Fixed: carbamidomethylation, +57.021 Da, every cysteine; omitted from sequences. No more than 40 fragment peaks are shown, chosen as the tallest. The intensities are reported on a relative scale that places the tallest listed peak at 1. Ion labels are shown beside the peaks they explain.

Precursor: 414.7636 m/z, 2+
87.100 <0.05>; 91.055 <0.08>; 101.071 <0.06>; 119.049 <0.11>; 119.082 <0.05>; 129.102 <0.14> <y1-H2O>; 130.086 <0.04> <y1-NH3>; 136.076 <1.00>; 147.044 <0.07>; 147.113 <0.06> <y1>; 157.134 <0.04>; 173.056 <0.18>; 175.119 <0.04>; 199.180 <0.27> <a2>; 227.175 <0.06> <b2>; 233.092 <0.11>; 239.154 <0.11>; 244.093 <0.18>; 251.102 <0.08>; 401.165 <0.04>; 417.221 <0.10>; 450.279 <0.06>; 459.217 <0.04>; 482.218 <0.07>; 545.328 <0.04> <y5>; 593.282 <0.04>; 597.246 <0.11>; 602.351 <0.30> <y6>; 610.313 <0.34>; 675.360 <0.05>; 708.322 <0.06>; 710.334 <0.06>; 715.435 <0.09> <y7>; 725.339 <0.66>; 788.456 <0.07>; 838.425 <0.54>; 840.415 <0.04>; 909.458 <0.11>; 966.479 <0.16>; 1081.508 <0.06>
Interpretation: LLGPTLSK
Confidence in the match: secure
PTMs: none
Elemental formula: C38H69N9O11
Matched intensity: 18%
Bond coverage: 4 of 7
Source protein: Large ribosomal subunit protein uL1 (RPL10A, Q9UVJ4)
Location: 123-130
Organism: Candida albicans
Neutral mass: 827.513 Da
Order not shown by the fragments: P4-S7
Probable co-eluting peptide: YDGALDCFRK (3+, m/z 415.53): 450.279: y3, 610.313: y4, 725.339: y5, 838.425: y6, 909.458: y7, 966.479: y8, 1081.508: y9

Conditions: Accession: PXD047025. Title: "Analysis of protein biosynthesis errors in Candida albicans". Organism: Candida albicans. The sample: strain: T0; genotype: wild type; material: cells; medium: YPD; time: exponential phase (OD 1.0-1.5). Digested with trypsin. Instrument for these spectra: Q Exactive.